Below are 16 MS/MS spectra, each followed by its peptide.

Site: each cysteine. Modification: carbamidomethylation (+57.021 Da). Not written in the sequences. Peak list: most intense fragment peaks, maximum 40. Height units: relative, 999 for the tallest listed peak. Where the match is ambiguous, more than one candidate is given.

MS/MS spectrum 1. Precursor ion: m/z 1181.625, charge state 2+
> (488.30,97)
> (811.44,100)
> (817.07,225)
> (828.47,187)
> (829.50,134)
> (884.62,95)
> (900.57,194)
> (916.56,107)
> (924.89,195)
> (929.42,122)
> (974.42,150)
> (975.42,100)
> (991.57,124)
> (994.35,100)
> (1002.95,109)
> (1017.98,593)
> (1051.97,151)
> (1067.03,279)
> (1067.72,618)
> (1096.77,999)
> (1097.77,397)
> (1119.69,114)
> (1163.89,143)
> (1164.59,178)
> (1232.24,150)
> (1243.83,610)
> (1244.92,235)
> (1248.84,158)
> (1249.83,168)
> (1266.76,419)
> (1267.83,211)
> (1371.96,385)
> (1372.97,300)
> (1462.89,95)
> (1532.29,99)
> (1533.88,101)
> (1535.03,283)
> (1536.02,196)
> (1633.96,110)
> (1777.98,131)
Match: NDVWANQYKFPVAVIEEVLK
Estimated confidence: 0.99
Fragment matches: 488.30 y_4, 900.57 y_8, 1096.77 y_10, 1243.83 y_11, 1371.96 y_12, 1535.03 y_13, 924.89 y_16++, 1017.98 y_17++, 828.47 b_7, 991.57 b_8, 1119.69 b_9, 1266.76 b_10, 1462.89 b_12, 1533.88 b_13, 817.07 b_14++, 811.44 b_7-NH3, 974.42 b_8-NH3, 975.42 b_8-NH3 isotope, 1097.77 y_10 isotope, 1244.92 y_11 isotope, 1267.83 b_10 isotope, 1372.97 y_12 isotope, 1536.02 y_13 isotope

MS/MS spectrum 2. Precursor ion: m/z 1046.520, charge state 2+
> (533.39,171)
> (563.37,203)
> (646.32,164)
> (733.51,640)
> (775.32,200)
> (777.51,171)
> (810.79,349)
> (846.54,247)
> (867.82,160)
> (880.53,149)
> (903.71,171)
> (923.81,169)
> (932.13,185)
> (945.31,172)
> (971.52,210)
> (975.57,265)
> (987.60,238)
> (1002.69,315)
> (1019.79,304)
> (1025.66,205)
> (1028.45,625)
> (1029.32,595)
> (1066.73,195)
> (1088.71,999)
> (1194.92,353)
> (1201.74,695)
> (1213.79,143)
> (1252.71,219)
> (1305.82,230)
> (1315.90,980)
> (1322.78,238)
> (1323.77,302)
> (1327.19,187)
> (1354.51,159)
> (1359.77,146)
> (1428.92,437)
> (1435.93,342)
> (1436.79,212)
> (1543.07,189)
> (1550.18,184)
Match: FESWNLNINQISLADAEK
Estimated confidence: 0.99
Fragment matches: 533.39 y_5, 733.51 y_7, 846.54 y_8, 1088.71 y_10, 1201.74 y_11, 1315.90 y_12, 1428.92 y_13, 1543.07 y_14, 777.51 b_6, 1359.77 b_11, 987.60 b_8-NH3, 646.32 b_5-H2O or y_6

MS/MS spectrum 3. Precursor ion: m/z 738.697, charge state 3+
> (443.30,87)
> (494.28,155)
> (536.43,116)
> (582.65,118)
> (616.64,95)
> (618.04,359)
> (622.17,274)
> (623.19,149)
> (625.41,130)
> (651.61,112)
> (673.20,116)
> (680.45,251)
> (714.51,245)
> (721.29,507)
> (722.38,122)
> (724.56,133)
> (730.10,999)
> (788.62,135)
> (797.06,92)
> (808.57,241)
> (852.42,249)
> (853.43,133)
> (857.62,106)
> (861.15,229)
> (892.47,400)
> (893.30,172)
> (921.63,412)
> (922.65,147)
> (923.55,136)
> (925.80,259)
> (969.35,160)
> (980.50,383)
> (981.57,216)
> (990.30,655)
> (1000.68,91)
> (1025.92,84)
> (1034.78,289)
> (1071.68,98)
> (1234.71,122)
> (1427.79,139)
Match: KEGNDISIITYGAMVQESMK
Estimated confidence: 0.99
Fragment matches: 494.28 y_4, 622.17 y_5, 721.29 y_6, 852.42 y_7, 980.50 y_9, 857.62 b_8, 1071.68 b_10, 536.43 b_10++, 1234.71 b_11, 618.04 b_11++, 797.06 b_15++, 861.15 b_16++, 925.80 b_17++, 969.35 b_18++, 1034.78 b_19++ or y_19-H2O++, 623.19 y_5 isotope, 722.38 y_6 isotope, 853.43 y_7 isotope, 981.57 y_9 isotope

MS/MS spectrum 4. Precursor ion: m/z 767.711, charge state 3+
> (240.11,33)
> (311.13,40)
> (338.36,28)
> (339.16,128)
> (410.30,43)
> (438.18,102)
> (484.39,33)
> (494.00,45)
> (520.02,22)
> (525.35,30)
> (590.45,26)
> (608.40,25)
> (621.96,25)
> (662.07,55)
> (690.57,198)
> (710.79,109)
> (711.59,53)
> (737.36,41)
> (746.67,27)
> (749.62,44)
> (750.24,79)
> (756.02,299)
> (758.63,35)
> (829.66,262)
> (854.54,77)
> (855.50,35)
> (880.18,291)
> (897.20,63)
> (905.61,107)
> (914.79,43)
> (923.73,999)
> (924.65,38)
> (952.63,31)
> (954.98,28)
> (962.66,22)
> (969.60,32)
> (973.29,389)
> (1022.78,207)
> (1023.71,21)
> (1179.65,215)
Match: EQVVSTFMGNGLAIPHGTDEAK
Estimated confidence: 0.99
Fragment matches: 854.54 y_8, 484.39 y_9++, 662.07 y_13++, 690.57 y_14++, 756.02 y_15++, 829.66 y_16++, 880.18 y_17++, 923.73 y_18++, 973.29 y_19++, 1022.78 y_20++, 240.11 b_2-H2O, 339.16 b_3-H2O, 438.18 b_4-H2O, 525.35 b_5-H2O, 855.50 y_8 isotope

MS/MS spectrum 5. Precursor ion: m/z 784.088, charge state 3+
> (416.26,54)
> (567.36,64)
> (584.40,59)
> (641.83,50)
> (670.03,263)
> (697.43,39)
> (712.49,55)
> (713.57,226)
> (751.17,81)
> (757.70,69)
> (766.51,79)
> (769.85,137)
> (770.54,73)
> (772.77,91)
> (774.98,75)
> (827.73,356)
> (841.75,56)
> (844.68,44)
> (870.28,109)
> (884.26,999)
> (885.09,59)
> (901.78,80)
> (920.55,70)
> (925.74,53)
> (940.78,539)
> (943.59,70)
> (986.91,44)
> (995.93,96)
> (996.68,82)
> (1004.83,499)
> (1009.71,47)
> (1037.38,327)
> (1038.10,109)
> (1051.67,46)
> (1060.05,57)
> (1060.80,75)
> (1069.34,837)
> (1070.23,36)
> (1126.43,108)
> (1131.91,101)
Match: VNEQIIDISGPLKGEIEVPGDK
Estimated confidence: 0.99
Fragment matches: 416.26 y_4, 757.70 y_7, 943.59 y_9, 670.03 y_13++, 713.57 y_14++, 769.85 y_15++, 827.73 y_16++, 884.26 y_17++, 940.78 y_18++, 1004.83 y_19++, 1069.34 y_20++, 1126.43 y_21++, 751.17 y_21+++, 697.43 b_6, 925.74 b_8, 567.36 b_5-NH3, 1051.67 b_10-H2O

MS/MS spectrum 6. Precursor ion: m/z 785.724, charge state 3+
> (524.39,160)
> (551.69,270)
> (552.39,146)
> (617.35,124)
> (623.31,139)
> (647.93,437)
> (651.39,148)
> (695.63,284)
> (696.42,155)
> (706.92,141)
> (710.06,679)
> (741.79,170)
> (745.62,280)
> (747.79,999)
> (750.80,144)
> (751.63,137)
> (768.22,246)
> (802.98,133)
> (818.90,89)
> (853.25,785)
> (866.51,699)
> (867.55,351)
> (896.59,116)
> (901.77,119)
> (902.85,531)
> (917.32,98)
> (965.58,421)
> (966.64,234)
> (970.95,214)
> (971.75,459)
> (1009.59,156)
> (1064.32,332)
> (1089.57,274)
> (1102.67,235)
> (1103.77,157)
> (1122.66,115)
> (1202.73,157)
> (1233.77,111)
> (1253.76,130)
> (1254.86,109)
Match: DIGEHVMNLLMHVDQVSYVR
Estimated confidence: 0.99
Fragment matches: 524.39 y_4, 866.51 y_7, 965.58 y_8, 1102.67 y_9, 1233.77 y_10, 617.35 y_10++, 853.25 y_14++, 902.85 y_15++, 970.95 y_16++, 647.93 y_16+++, 1064.32 y_18++, 710.06 y_18+++, 747.79 y_19+++, 552.39 b_5, 651.39 b_6, 896.59 b_8, 1009.59 b_9, 1122.66 b_10, 1253.76 b_11, 745.62 b_13++, 802.98 b_14++, 623.31 y_5 or a_6, 867.55 y_7 isotope, 966.64 y_8 isotope, 1103.77 y_9 isotope, 1254.86 b_11 isotope

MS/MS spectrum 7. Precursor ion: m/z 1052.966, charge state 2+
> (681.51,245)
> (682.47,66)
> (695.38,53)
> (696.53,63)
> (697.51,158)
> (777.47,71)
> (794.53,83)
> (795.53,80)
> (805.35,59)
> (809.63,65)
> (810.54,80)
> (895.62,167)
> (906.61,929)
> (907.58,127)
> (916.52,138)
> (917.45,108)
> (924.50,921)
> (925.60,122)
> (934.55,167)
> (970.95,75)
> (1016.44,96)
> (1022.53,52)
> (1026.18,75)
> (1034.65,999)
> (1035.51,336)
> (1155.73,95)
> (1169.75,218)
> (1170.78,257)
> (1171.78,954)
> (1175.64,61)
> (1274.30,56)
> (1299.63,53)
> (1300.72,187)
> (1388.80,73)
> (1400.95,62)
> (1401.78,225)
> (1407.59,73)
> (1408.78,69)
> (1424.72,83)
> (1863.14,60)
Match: NQTNDMTEP(ox)YTIGGGTYAR
Estimated confidence: 0.90
Fragment matches: 681.51 y_7, 794.53 y_8, 895.62 y_9, 1171.78 y_11, 1300.72 y_12, 1401.78 y_13, 1863.14 y_17, 805.35 b_7, 934.55 b_8, 1424.72 b_12, 916.52 b_8-H2O, 1407.59 b_12-NH3, 682.47 y_7 isotope, 1408.78 b_12-NH3 isotope

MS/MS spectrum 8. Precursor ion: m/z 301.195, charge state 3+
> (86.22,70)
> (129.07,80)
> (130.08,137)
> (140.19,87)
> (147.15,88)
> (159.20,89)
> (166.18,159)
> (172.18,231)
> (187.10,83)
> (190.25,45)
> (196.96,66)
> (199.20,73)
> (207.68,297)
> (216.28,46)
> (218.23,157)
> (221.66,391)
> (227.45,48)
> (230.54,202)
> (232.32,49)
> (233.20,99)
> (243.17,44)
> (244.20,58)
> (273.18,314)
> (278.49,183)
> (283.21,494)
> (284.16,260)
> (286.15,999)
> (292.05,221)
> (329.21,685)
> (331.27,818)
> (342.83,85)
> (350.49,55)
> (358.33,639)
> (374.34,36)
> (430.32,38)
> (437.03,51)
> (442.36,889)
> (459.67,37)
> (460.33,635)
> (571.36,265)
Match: KSIIELAK
Estimated confidence: 0.99
Fragment matches: 147.15 y_1, 218.23 y_2, 331.27 y_3, 166.18 y_3++, 460.33 y_4, 230.54 y_4++, 216.28 b_2, 329.21 b_3, 442.36 b_4, 221.66 b_4++, 571.36 b_5, 286.15 b_5++, 342.83 b_6++, 129.07 y_1-H2O, 130.08 y_1-NH3, 199.20 b_2-NH3, 86.22 Imm-L/I

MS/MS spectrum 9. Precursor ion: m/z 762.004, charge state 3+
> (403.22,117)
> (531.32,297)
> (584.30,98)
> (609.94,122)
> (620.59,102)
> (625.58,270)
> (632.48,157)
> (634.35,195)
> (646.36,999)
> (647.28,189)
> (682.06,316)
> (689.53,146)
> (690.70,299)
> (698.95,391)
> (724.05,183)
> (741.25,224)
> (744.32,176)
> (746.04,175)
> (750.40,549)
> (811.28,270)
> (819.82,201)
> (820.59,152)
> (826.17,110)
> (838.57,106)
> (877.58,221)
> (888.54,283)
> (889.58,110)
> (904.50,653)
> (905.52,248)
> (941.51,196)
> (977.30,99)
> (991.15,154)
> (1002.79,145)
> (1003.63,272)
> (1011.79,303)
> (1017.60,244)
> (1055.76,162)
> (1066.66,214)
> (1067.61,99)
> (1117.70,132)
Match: FDFSHFGPMTNDEIDQVER
Estimated confidence: 0.99
Fragment matches: 403.22 y_3, 531.32 y_4, 646.36 y_5, 888.54 y_7, 1003.63 y_8, 1117.70 y_9, 609.94 y_10++, 724.05 y_12++, 826.17 y_14++, 1011.79 y_17++, 634.35 b_5, 838.57 b_7, 1066.66 b_9, 584.30 b_10++, 698.95 b_12++, 819.82 b_14++, 877.58 b_15++, 941.51 b_16++, 991.15 b_17++, 1055.76 b_18++, 632.48 b_11-H2O++, 647.28 y_5 isotope, 889.58 y_7 isotope, 1067.61 b_9 isotope

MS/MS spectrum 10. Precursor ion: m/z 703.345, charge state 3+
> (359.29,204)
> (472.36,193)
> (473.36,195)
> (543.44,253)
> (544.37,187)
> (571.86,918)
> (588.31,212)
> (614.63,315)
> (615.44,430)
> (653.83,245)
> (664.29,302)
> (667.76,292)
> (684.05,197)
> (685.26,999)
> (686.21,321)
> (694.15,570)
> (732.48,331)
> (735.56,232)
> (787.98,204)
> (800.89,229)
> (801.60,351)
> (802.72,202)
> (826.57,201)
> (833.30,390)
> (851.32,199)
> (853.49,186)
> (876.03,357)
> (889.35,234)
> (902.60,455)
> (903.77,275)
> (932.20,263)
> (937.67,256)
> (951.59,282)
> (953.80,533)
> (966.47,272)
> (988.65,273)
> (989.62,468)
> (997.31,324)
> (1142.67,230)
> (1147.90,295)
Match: AYVSSETDIPFYAEAFGIK
Estimated confidence: 0.90
Fragment matches: 664.29 y_6, 735.56 y_7, 1142.67 y_10, 571.86 y_10++, 800.89 y_14++, 937.67 y_17++, 853.49 b_8, 966.47 b_9

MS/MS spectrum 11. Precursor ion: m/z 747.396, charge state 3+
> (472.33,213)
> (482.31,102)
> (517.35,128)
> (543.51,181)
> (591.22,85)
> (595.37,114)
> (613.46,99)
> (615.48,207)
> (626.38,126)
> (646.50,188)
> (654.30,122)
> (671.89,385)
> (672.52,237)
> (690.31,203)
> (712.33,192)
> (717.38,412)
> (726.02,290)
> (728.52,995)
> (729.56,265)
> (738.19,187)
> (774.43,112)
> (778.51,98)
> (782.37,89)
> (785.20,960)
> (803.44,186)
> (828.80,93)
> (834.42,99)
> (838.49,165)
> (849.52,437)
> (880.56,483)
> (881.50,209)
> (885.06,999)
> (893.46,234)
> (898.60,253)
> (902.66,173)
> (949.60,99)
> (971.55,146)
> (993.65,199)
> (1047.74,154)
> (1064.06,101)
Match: VHHPNEILECILIEAPDLK
Estimated confidence: 0.90
Fragment matches: 472.33 y_4, 543.51 y_5, 672.52 y_6, 898.60 y_8, 828.80 y_14++, 615.48 b_10++, 671.89 b_11++, 728.52 b_12++, 785.20 b_13++, 849.52 b_14++, 885.06 b_15++, 1047.74 b_18++, 654.30 y_6-H2O

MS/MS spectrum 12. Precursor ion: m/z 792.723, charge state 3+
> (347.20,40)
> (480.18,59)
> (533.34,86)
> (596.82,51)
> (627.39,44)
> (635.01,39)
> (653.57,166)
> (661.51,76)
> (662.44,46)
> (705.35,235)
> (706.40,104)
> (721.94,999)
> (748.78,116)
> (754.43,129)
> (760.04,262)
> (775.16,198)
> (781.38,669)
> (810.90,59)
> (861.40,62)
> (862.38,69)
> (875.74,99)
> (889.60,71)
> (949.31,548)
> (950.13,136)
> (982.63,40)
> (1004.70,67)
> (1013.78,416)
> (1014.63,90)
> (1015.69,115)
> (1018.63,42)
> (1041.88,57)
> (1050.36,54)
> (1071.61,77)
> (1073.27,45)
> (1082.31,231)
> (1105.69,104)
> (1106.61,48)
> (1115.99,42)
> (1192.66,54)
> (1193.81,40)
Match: VNHEFESLDLSSEVEKGESIK
Estimated confidence: 0.99
Fragment matches: 347.20 y_3, 533.34 y_5, 661.51 y_6, 889.60 y_8, 1018.63 y_9, 1105.69 y_10, 1192.66 y_11, 596.82 y_11++, 653.57 y_12++, 810.90 y_15++, 875.74 y_16++, 949.31 y_17++, 1013.78 y_18++, 1082.31 y_19++, 721.94 y_19+++, 760.04 y_20+++, 480.18 b_4, 627.39 b_5, 1071.61 b_9, 1015.69 b_18++, 1004.70 y_18-H2O++, 1073.27 y_19-H2O++, 1193.81 y_11 isotope

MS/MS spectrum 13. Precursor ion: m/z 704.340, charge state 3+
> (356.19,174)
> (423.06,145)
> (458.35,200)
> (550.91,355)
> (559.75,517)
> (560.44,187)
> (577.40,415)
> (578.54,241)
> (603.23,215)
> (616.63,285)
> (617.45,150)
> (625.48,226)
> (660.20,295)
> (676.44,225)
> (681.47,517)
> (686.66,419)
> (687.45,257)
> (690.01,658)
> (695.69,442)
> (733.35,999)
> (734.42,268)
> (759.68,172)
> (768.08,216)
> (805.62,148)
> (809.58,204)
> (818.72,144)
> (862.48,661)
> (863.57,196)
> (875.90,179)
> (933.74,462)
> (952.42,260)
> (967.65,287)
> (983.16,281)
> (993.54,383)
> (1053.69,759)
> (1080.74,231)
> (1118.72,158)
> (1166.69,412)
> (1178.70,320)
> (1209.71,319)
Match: ERIFTNTANAMEGVTDDVK
Estimated confidence: 0.99
Fragment matches: 577.40 y_5, 676.44 y_6, 733.35 y_7, 993.54 y_9, 1178.70 y_11, 1118.72 b_10, 559.75 b_10++, 690.01 b_12++, 768.08 b_14++, 818.72 b_15++, 875.90 b_16++, 933.74 b_17++, 983.16 b_18++, 458.35 y_4-H2O, 550.91 b_10-H2O++, 809.58 b_15-H2O++, 625.48 y_12++ or b_11++, 862.48 y_8 or b_7, 734.42 y_7 isotope

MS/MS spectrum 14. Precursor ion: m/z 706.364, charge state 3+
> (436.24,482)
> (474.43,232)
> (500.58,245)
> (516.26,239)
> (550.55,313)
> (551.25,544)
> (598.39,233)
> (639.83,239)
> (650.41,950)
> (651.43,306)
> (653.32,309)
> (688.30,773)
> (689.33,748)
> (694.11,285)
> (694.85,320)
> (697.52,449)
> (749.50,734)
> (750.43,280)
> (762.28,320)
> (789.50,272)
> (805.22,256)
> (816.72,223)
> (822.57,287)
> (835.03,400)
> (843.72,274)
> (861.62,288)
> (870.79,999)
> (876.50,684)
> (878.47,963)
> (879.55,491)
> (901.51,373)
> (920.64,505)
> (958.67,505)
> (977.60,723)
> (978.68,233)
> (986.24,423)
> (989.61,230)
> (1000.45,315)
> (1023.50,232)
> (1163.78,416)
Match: QIMEDNGLVQISDEATLLK
Estimated confidence: 0.90
Fragment matches: 474.43 y_4, 789.50 y_7, 876.50 y_8, 989.61 y_9, 694.11 y_13++, 901.51 b_8, 1000.45 b_9, 500.58 b_9++, 822.57 b_15++, 986.24 b_18++, 920.64 b_17-H2O++

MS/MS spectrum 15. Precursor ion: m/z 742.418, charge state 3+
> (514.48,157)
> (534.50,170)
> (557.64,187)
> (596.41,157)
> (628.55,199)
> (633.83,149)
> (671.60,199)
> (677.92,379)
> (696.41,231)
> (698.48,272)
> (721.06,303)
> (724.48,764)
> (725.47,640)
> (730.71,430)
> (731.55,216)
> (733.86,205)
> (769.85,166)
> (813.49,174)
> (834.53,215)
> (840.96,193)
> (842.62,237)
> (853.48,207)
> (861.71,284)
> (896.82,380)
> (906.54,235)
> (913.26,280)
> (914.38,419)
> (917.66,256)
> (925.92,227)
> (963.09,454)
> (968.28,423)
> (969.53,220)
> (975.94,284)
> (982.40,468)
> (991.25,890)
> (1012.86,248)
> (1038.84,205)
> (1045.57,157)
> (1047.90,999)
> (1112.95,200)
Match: LSINEIVDKDQVLASQIGGLL
Estimated confidence: 0.90
Fragment matches: 671.60 y_13++, 628.55 b_11++, 677.92 b_12++, 813.49 b_15++, 991.25 b_19++, 1047.90 b_20++, 853.48 y_9-H2O

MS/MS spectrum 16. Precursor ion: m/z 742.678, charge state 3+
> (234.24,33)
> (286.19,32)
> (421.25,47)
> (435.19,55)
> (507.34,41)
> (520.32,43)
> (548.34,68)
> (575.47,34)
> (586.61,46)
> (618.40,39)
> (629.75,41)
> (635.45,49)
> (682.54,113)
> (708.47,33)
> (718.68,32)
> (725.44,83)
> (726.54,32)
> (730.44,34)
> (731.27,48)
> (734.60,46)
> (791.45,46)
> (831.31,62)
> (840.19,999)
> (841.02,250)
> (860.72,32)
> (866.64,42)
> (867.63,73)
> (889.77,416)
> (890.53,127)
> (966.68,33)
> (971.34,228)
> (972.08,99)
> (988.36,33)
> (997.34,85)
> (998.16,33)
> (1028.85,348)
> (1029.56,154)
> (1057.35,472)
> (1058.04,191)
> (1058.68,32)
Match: IGDYVWEDVDKDGVQGTDSK
Estimated confidence: 0.99
Fragment matches: 234.24 y_2, 507.34 y_5, 635.45 y_6, 791.45 y_8, 575.47 y_11++, 682.54 y_13++, 840.19 y_15++, 889.77 y_16++, 971.34 y_17++, 1028.85 y_18++, 1057.35 y_19++, 286.19 b_3, 548.34 b_5, 718.68 b_12++, 860.72 b_15++, 997.34 b_18++, 618.40 y_6-NH3

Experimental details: Sample organism: Staphylococcus aureus subsp. aureus str. Newman. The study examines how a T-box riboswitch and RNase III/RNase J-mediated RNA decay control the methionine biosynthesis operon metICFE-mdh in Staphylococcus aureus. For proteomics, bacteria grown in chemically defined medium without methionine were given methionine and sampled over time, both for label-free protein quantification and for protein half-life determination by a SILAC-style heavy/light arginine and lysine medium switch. The sample was digested using trypsin. Fragment tolerance: 0.5 m/z.